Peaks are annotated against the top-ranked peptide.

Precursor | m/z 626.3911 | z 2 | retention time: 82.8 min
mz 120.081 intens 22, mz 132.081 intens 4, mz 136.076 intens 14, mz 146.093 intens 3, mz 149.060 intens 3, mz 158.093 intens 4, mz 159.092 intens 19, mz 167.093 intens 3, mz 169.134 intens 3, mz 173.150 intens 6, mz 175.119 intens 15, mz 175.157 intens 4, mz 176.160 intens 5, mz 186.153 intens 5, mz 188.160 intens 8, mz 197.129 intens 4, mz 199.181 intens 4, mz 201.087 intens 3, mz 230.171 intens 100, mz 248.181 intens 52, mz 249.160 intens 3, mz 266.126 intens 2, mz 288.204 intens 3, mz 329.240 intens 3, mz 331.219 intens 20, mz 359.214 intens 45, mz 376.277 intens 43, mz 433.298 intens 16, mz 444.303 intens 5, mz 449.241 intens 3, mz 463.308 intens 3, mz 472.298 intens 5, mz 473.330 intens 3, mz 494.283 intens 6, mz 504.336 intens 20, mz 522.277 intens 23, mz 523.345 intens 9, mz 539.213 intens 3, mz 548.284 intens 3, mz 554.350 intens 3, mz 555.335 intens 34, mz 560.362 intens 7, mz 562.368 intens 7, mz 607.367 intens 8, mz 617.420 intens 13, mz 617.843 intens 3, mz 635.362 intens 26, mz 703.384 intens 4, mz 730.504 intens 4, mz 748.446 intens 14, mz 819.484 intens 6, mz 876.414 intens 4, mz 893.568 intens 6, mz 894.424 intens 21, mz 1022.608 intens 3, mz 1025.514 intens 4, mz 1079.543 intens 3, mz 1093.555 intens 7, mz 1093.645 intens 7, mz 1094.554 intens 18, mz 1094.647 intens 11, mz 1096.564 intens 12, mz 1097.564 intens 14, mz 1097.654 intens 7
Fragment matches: immonium Y = 136.076, tag ion = 230.171, a1 = 331.219, b1 = 359.214, y1 = 376.277, y2 = 433.298, a2 = 494.283, y3 = 504.336, b2 = 522.277, a3 = 607.367, y4 = 617.420, b3 = 635.362, y5 = 730.504, b4 = 748.446, b5 = 819.484, y6 = 893.568
Likeliest peptide: [+229.1629]-EYLIAGK[+229.1629] (very strong)
Chemical formula: C53[13C]8H100N10[15N]2O15
Calculated mass: 1250.7640 Da
Mass error: +2.9 ppm
Share of listed intensity explained: 49%
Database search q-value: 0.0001
From protein: Metalloproteinase inhibitor 2 (Timp2, P25785)
Precursor neutral mass: 1250.768 Da
Order not shown by the fragments: none

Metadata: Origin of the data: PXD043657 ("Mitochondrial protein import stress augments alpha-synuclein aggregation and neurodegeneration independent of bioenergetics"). The sample was sourced from Mus musculus. Conditions of this sample: material: spinal cord, Triton X-100 insoluble fraction; extract: 0.5% Triton X-100 insoluble fraction. The enzyme used for digestion was trypsin. MS/MS acquired on Orbitrap Fusion Lumos.